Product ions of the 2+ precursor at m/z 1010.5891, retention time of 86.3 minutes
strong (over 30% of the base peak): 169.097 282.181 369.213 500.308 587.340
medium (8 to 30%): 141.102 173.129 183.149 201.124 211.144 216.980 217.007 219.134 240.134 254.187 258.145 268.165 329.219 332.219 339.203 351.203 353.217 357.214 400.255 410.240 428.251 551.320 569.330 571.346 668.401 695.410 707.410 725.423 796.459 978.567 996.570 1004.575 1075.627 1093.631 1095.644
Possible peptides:
1. SLGVAPGLTSIVGPSLAPAISI: 99%
Calculated mass: 2019.1616 Da
Backbone bonds with an ion: 12 of 21
Protein match: Uncharacterized protein (HERILL_LOCUS3992, A0A7R8YPL2)
Location: 26-47
Taxon: Hermetia illucens
Precursor neutral mass: 2019.164 Da
Stretches of unproven order: S1-L2, P6-L8, S10-I11, G13-L16, P18-A19, S21-I22
Identified fragments:
| m/z | ion |
|---|---|
| 219.134 | y2 |
| 332.219 | y3 |
| 500.308 | y5 |
| 571.346 | y6 |
| 201.124 | b2 |
| 258.145 | b3 |
| 357.214 | b4 |
| 428.251 | b5 |
| 695.410 | b8 |
| 796.459 | b9 |
| 996.570 | b11 |
| 1095.644 | b12 |
| 240.134 | b3-H2O |
| 339.203 | b4-H2O |
| 410.240 | b5-H2O |
| 978.567 | b11-H2O |
| 173.129 | a2 |
| 329.219 | a4 |
| 400.255 | a5 |
| 268.165 | int(VAP) |
| 282.181 | int(LAP) |
| 353.217 | int(LAPA) |
| 369.213 | int(PGLT) |
| 569.330 | int(PGLTSI) |

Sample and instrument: Sample source (organism): Hermetia illucens. Recorded for this sample: material: whole larvae; time: fifth-instar larvae, 24 h after challenge; treatment: untreated control; extract: 8 M urea lysate, ultrafiltration filtrate (peptides). Keep in mind that nobody digested this sample with a protease before measuring it. Instrument = Q Exactive HF-X; fragmentation = HCD.